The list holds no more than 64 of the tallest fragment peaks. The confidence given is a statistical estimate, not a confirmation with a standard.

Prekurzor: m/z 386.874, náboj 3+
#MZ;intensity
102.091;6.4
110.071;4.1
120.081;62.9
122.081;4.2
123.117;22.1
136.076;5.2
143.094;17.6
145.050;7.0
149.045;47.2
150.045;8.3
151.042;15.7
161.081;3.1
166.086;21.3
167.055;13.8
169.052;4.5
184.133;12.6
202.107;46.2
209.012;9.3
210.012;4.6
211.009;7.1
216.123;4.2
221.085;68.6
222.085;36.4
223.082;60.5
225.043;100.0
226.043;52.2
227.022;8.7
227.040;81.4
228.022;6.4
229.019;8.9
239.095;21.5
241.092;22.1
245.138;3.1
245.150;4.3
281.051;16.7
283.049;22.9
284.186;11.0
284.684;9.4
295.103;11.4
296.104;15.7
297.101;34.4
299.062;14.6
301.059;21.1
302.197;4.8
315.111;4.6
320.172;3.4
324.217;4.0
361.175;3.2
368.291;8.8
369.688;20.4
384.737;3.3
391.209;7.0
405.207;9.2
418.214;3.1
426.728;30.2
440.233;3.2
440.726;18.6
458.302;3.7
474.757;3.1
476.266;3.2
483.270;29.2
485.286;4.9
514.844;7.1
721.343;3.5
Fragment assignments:
120.081 imm. F
166.086 y(1)
369.688 b(5) 2+
440.726 b(7) 2+
405.207 b(6) 2+
136.076 imm. Y
721.343 b(5)-NH3
320.172 b(2)
361.175 b(5)-NH3 2+
Peptide matches:
1) RYFDRAALF: 90%
Formula: C55H79N15O13; Calculated mass: 1157.5982 Da; Explained intensity: 13%; Bond coverage: 5 of 8; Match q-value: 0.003; Neutral mass: 1157.600 Da

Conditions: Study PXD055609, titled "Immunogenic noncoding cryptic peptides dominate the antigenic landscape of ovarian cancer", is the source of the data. In terms of species, the sample is from Homo sapiens. These peptides were analyzed without prior protease digestion. Data were collected with HCD fragmentation on Orbitrap Eclipse.